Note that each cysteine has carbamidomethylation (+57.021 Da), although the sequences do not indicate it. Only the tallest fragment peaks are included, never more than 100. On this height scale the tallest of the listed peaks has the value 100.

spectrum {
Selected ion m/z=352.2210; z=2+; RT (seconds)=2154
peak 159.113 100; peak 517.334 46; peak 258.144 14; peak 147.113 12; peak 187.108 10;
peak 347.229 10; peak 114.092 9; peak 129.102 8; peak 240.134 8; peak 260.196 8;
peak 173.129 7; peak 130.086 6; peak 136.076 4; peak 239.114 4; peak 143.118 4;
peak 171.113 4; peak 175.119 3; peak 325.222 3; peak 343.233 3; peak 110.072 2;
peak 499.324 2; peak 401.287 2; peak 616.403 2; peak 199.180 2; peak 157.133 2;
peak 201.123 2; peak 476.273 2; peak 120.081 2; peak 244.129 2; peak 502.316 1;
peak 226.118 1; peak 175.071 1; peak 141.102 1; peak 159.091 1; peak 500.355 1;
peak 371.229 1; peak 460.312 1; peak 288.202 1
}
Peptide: SVGLSIK
Confidence: near certain, 99%
PTMs: none; Molecular formula: C31H58N8O10; Calculated monoisotopic mass: 702.4276 Da; Precursor error: -0.2 ppm; Share of listed intensity explained: 84%; Bonds covered: 6 of 6; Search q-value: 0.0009; Source protein: C1GALT1-specific chaperone 1 (C1GALT1C1, Q96EU7); Residues whose order the peaks leave open: none
What each peak is:
129.102: y1-H2O
130.086: y1-NH3
143.118: int. GL-CO
147.113: y1
159.113: a2
171.113: int. GL
173.129: int. LS-CO
187.108: b2
201.123: int. LS
226.118: b3-H2O
240.134: int. GLS-H2O
244.129: b3
258.144: int. GLS
260.196: y2
347.229: y3
371.229: int. GLSI
460.312: y4
499.324: y5-H2O
517.334: y5
616.403: y6

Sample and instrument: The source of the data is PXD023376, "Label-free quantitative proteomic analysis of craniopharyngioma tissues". Sample from Homo sapiens. Recorded for this sample: material: tumor tissue; clinical group: adamantinomatous craniopharyngioma. The sample was digested using trypsin. For these measurements the instrument was Q Exactive Plus and fragmentation was done by HCD.